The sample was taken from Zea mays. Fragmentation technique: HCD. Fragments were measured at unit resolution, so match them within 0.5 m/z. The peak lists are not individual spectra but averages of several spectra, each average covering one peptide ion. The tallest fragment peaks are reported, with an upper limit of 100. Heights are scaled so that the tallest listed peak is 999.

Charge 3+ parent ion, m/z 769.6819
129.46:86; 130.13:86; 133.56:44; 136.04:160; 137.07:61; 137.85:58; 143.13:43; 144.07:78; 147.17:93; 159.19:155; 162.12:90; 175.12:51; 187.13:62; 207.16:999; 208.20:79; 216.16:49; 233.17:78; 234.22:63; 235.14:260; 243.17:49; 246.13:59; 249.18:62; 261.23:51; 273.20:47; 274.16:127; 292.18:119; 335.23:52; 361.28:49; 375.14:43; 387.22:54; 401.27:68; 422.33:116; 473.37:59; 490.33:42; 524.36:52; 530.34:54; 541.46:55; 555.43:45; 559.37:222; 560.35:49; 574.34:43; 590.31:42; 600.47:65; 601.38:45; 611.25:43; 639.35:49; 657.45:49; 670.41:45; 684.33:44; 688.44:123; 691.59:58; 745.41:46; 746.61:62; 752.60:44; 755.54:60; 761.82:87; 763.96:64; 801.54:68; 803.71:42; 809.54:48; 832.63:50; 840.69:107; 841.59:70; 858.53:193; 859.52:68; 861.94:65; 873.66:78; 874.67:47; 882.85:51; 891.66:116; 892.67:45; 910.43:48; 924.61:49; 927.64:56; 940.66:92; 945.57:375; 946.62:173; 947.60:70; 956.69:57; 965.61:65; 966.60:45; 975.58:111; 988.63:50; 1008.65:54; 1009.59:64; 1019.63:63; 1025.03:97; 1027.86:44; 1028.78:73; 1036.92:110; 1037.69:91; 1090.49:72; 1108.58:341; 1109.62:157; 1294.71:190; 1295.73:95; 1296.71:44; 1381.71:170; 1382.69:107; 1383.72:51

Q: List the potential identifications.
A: SFGSFTGNQSWYSGLEHSTSK
Chance of being right: 99%

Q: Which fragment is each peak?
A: 130.13 y_1-17 | 136.04 imm Y | 147.17 y_1 | 159.19 imm W | 207.16 a_2 | 216.16 y_2-18 | 235.14 b_2 | 274.16 b_3-18 | 292.18 b_3 | 335.23 y_3 | 361.28 b_4-18 | 422.33 y_4 | 559.37 y_5 | 560.35 y_5 13C | 600.47 b_11(2+) | 670.41 y_6-18 | 684.33 b_7 | 688.44 y_6 | 755.54 y_13(2+) | 858.53 y_8 | 859.52 y_8 13C | 891.66 y_16(2+) | 945.57 y_9 | 946.62 y_9 13C | 1008.65 y_18(2+) | 1036.92 y_19(2+) | 1108.58 y_10 | 1109.62 y_10 13C | 1294.71 y_11 | 1295.73 y_11 13C | 1381.71 y_12 | 1382.69 y_12 13C

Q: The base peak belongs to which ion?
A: The peak at m/z 207.16 is assigned to a_2, which represents the first 2 residues (SF), charge 1+, minus CO.

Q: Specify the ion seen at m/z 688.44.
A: The signal at m/z 688.44 is annotated y_6: the last 6 residues (EHSTSK), charge 1+.

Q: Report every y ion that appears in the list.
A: y1, y3, y4, y5, y6, y8, y9, y10, y11, y12, y13, y16, y18 and y19.

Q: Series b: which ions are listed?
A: b2, b3, b7 and b11.